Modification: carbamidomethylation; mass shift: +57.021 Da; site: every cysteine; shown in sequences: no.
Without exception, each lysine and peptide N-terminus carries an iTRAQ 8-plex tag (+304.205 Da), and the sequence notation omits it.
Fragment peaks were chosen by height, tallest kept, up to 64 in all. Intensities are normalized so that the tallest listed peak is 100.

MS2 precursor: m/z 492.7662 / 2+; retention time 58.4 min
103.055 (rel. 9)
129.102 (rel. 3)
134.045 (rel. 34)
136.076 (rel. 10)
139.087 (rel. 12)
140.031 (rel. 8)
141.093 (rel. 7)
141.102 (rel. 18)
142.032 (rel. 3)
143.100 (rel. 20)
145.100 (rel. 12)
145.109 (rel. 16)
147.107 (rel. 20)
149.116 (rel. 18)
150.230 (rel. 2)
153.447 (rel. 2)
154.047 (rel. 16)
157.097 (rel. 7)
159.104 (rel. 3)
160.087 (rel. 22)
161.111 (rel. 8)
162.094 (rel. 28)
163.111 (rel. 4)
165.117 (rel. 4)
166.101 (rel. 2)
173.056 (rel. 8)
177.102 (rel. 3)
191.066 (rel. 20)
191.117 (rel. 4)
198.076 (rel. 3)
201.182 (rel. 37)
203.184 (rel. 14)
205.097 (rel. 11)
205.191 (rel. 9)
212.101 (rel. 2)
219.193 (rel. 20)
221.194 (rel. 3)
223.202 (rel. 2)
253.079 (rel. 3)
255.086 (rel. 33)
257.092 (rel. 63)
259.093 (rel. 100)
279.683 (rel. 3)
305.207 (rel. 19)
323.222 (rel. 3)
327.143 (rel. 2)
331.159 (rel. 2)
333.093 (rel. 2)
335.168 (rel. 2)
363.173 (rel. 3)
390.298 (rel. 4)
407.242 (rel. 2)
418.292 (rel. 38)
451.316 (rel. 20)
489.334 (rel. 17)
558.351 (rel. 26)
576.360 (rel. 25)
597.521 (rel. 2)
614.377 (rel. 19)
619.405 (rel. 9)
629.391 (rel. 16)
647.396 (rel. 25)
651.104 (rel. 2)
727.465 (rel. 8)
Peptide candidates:
1) LASAFGD [98%]
PTMs: only the fixed ones
Chemical formula: C37[13C]7H69N10[15N]O14
Monoisotopic mass: 983.5231 Da
Share of listed intensity explained: 25%
Bonds covered: 6 of 6
Protein: Sushi domain-containing protein 2 (SUSD2, Q9UGT4)
Protein positions: 446-452
Organism: Homo sapiens
Neutral mass: 983.518 Da
Peptide ends: one end was not made by the enzyme
Order not fixed by the main ion series: none
Interpreted peaks: b1+ 418.292; y1+ 134.045; b3-H2O+ 558.351; b3+ 576.360; b4+ 647.396; y2+ 191.066; b2+ 489.334; b4-H2O+ 629.391; a4+ 619.405; y2-H2O+ 173.056; a1+ 390.298

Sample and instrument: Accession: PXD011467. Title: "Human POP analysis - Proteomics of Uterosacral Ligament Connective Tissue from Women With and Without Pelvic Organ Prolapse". The analysed material came from Homo sapiens. Cleavage enzyme: trypsin. The experiment used Q Exactive as its mass spectrometer.